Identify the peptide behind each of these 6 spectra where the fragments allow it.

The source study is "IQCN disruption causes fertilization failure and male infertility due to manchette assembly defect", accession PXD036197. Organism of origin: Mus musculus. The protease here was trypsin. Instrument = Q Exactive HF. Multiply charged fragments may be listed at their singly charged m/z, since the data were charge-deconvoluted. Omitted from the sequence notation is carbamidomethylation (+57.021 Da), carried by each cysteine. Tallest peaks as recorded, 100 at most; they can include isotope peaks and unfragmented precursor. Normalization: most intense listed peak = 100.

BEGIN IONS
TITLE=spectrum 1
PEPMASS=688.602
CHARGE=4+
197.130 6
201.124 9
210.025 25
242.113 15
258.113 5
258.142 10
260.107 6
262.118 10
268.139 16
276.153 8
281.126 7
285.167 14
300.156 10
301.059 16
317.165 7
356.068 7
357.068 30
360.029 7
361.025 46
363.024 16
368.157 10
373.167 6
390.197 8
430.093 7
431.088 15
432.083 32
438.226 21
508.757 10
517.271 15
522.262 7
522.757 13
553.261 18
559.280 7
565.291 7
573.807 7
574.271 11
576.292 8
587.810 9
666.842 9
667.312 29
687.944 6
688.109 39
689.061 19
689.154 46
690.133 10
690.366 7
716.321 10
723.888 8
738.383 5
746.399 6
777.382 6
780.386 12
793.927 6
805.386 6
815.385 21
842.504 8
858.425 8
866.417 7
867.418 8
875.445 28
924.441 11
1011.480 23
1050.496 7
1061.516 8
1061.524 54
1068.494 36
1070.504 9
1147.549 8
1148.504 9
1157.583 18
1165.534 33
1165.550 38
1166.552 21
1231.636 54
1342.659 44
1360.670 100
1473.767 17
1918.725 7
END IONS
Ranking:
* QRPGHGLEWIGEILPGSGSLNYNEK: medium, 75%
Observed mass: 2750.379 Da
Peak annotations: 201.124: int. SL | 242.113: int. PGS | 258.142: y2-18 | 268.139: b2-17 | 276.153: y2 | 285.167: b2 | 300.156: int. GLE | 317.165: b6(2+) | 373.167: y3-17 | 390.197: y3 | 438.226: b8(2+) | 522.262: b9-18(2+) | 522.757: b9-17(2+) | 553.261: y4 | 559.280: b5-17 | 574.271: y11-18(2+) | 576.292: b5 | 587.810: b10(2+) | 667.312: y5 | 746.399: b7 | 780.386: y6 | 793.927: b14(2+) | 858.425: b8-17 | 867.418: y7 | 875.445: b8 | 924.441: y8 | 1011.480: y9 | 1050.496: y10-18 | 1061.524: b9 | 1068.494: y10 | 1147.549: y11-18 | 1148.504: y11-17 | 1157.583: b10-17 | 1165.550: y11 | 1166.552: y11 M+1 | 1231.636: b11 | 1342.659: b12-18 | 1360.670: b12 | 1473.767: b13

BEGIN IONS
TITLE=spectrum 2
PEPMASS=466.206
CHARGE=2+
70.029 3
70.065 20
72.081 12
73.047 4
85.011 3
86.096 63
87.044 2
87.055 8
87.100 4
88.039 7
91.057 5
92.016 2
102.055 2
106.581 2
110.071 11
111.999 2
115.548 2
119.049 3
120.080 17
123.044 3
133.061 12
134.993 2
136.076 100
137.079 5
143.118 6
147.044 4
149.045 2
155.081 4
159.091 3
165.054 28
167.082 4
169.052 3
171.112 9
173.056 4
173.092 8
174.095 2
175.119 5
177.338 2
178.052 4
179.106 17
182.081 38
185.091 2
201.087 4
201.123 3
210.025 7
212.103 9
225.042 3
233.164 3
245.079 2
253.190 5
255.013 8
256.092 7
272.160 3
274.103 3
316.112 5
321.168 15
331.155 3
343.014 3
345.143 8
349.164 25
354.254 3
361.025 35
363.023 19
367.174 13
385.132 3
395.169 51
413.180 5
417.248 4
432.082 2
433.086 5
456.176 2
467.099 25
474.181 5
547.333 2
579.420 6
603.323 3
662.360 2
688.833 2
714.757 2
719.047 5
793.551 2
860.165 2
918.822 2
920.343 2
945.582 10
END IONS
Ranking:
* AEDTGIYY: low, 50%
Observed mass: 930.397 Da
Peak annotations: 86.096: immonium L/I | 87.100: immonium L/I M+1 | 88.039: immonium D | 102.055: immonium E | 136.076: immonium Y | 137.079: immonium Y M+1 | 173.092: a2 | 174.095: a2 M+1 | 182.081: y1 | 201.087: b2 | 256.092: int. DTG-18 | 272.160: int. TGI | 274.103: int. DTG | 316.112: b3 | 345.143: y2 | 456.176: b5-18 | 474.181: b5

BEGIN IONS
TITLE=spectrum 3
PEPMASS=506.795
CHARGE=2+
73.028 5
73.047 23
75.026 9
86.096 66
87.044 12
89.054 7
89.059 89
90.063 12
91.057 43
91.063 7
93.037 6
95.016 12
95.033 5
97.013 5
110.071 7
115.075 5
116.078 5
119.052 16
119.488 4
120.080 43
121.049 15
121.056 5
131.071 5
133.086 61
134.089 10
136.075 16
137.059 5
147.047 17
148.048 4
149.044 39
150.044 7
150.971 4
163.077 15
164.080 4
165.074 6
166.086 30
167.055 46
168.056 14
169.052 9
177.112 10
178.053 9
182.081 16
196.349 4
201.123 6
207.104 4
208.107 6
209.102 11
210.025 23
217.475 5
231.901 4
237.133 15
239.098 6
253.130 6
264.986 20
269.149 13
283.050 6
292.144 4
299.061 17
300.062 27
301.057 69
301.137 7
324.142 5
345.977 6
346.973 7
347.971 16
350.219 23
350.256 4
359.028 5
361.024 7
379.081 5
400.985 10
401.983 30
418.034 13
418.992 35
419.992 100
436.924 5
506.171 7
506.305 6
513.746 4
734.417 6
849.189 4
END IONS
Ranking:
* VHLVGIDIF: very low, 35%
Observed mass: 1011.575 Da
Peak annotations: 86.096: immonium L/I | 110.071: immonium H | 120.080: immonium F | 166.086: y1 | 237.133: b2 | 350.219: b3 | 734.417: b7

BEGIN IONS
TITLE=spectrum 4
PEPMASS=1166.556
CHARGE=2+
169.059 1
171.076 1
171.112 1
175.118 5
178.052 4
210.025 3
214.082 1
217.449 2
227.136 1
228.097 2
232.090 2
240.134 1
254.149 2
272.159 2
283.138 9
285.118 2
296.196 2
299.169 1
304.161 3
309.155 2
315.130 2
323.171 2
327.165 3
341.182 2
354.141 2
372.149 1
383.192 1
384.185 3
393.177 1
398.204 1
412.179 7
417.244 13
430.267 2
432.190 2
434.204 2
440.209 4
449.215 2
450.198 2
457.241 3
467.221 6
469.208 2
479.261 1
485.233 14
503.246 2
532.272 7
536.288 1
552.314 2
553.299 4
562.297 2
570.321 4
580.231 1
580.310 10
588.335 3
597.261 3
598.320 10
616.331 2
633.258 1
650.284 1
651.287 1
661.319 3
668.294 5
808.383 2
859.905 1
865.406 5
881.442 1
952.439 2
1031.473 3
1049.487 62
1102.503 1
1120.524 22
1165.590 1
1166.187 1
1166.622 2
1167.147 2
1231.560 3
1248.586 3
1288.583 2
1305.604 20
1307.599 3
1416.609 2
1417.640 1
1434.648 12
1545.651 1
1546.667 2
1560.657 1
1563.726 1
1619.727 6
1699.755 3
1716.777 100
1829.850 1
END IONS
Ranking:
* LGTSGSLPGQEGQAPSGFEDLER: high, 99%
Theoretical neutral mass: 2331.0979 Da
Intensity explained: 75%
Species: Mus musculus
Observed mass: 2331.097 Da
Order not shown by the fragments: L1-G2, S4-S6, G9-Q10
Peak annotations: 171.112: b2 | 175.118: y1 | 254.149: b3-18 | 272.159: b3 | 283.138: int. PGQ | 304.161: y2 | 315.130: int. GQE | 341.182: b4-18 | 372.149: int. GQEG | 384.185: int. QAPS | 398.204: b5-18 | 412.179: int. PGQE | 417.244: y3 | 485.233: b6-18 | 503.246: b6 | 532.272: y4 | 588.335: a7 | 597.261: int. PGQEGQ | 598.320: b7-18 | 616.331: b7 | 661.319: y5 | 808.383: y6 | 865.406: y7 | 881.442: b10-17 | 952.439: y8 | 1031.473: y9-18 | 1049.487: y9 | 1120.524: y10 | 1231.560: y11-17 | 1248.586: y11 | 1288.583: y12-17 | 1305.604: y12 | 1434.648: y13 | 1619.727: y15 | 1699.755: y16-17 | 1716.777: y16 | 1829.850: y17

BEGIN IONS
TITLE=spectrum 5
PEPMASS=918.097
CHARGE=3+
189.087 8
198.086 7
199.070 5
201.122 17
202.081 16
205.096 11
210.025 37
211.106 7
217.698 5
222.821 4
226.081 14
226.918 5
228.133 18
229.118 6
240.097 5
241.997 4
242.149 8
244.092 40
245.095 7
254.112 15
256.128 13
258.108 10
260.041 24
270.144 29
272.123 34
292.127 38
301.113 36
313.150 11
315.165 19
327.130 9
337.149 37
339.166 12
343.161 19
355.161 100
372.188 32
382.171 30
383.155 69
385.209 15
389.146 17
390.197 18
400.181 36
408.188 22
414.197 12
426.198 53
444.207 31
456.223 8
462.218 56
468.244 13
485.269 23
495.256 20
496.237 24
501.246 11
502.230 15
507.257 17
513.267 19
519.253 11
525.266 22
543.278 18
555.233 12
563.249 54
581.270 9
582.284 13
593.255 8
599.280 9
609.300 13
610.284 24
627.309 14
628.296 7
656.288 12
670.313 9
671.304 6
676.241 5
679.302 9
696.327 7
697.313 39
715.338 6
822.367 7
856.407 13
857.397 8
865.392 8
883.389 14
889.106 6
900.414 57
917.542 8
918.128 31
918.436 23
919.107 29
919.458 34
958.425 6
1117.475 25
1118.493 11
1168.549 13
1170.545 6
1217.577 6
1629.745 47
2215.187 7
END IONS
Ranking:
* GEFPAPPGSHRREDSFESLDSLGSR, carrying a sodium ion in place of a proton (+21.982 Da) at an undetermined site: low, 40%
Observed mass: 2751.269 Da
Peak annotations: 502.230: b5 | 581.270: b6-18 | 599.280: b6 | 610.284: y11(2+) | 656.288: y6 | 696.327: b7 | 822.367: b9-18 | 856.407: y8 | 1117.475: b20(2+) | 1217.577: b22(2+)

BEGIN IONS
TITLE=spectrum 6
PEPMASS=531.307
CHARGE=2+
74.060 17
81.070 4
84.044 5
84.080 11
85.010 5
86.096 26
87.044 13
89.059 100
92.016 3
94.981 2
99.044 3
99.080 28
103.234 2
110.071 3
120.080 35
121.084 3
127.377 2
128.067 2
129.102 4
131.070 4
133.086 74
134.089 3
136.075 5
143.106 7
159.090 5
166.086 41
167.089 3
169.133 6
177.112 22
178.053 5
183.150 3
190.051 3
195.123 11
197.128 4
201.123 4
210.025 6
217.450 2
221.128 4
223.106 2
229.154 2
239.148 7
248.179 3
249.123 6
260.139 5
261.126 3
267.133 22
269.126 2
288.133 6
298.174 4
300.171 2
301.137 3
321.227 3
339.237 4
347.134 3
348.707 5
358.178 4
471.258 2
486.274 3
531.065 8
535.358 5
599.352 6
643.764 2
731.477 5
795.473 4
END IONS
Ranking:
* KPIM[+15.9949]LPVTF: high, 98%
Theoretical neutral mass: 1060.5991 Da
Intensity explained: 35%
Species: Mus musculus
Observed mass: 1060.599 Da
Order not shown by the fragments: K1-I3
Peak annotations: 74.060: immonium T | 84.080: immonium K-17 | 86.096: immonium L/I | 120.080: immonium F | 121.084: immonium F M+1 | 166.086: y1 | 167.089: y1 M+1 | 249.123: y2-18 | 267.133: y2 | 298.174: int. PVT | 321.227: b3-18 | 339.237: b3 | 348.707: b6(2+) | 358.178: int. PIM[+15.9949] | 471.258: int. PIM[+15.9949]L | 486.274: b4 | 535.358: b5-64 | 599.352: b5 | 731.477: b7-64 | 795.473: b7